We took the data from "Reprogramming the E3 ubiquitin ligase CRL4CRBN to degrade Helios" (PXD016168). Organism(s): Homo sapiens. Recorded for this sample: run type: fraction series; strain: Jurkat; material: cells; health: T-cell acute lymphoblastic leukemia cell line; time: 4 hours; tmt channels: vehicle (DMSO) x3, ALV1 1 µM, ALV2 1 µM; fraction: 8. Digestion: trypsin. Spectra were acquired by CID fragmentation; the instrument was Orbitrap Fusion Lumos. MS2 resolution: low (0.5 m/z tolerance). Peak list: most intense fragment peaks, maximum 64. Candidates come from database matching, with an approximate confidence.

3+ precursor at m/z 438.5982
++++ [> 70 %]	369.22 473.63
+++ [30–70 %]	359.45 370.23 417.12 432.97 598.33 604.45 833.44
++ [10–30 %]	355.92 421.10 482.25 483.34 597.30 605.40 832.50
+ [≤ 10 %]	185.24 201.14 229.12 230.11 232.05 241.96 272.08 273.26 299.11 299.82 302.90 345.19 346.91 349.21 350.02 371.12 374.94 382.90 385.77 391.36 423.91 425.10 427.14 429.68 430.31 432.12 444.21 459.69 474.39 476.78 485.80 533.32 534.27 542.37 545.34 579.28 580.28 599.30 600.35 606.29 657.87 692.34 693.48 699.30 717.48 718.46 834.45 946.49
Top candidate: [TMT6plex]-VGFALDLPPR
Estimated probability: 99%
PTMs: a TMT 6/10/11-plex tag on the N-terminus; Chemical formula: C59[13C]4H101N14[15N]O15; Theoretical neutral mass: 1312.7706 Da; Backbone bonds with an ion: 5 of 9; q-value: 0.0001; Source protein: WW domain-binding protein 11 (WBP11, Q9Y2W2); Location: 219-228; Observed mass: 1312.773 Da; Order not shown by the fragments: V1-F3, P8-R10
Marked peaks: y3+ (369.22); y3++ (185.24); y4+ (482.25); y5+ (597.30); y5++ (299.11); y6++ (355.92); b3+ (533.32); b4+ (604.45); b4++ (302.90); b5+ (717.48); b5++ (359.45); b6+ (832.50); b6++ (417.12); b7++ (473.63); y5-NH3+ (580.28); parent-H2O+++ (432.97)